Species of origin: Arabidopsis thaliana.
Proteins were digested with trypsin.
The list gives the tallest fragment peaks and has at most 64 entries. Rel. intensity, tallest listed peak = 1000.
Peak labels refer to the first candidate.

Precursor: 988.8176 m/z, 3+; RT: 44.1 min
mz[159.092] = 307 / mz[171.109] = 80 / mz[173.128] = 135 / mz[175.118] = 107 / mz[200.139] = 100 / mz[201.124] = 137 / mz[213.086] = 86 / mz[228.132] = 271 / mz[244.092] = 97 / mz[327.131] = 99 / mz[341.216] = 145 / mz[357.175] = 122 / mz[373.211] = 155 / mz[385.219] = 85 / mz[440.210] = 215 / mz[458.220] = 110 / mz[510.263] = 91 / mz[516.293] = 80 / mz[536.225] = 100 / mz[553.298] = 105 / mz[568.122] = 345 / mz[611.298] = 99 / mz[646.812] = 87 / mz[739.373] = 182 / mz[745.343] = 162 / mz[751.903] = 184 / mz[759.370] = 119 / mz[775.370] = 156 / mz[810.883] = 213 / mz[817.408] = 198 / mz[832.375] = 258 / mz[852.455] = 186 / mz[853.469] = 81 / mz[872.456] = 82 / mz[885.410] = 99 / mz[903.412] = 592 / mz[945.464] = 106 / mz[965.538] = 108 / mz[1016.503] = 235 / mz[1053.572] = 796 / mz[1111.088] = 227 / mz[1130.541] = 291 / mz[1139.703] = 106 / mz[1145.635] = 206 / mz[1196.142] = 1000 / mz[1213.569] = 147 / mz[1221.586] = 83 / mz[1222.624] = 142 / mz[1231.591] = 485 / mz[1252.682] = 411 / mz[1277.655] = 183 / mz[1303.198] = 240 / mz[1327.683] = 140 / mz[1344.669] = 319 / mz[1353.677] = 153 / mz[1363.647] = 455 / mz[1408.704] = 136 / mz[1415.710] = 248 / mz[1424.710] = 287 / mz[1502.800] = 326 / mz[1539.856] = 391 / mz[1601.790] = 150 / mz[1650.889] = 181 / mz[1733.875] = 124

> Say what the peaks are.
159.092 (imm(W)), 385.219 (y3), 536.225 (b4), 611.298 (b10^2), 646.812 (b11^2), 745.343 (y7), 775.370 (b13^2), 810.883 (b14^2), 817.408 (b7), 832.375 (y8), 885.410 (y9-H2O), 903.412 (y9), 945.464 (b8), 1016.503 (y10), 1130.541 (y11), 1213.569 (y12-H2O), 1221.586 (b10), 1231.591 (y12), 1344.669 (y13), 1363.647 (b12), 1415.710 (y14), 1601.790 (y15), 1733.875 (b15)

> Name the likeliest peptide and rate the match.
KEDYPAIQFEAAWALTNIASGTSDHTK (confident, 99%)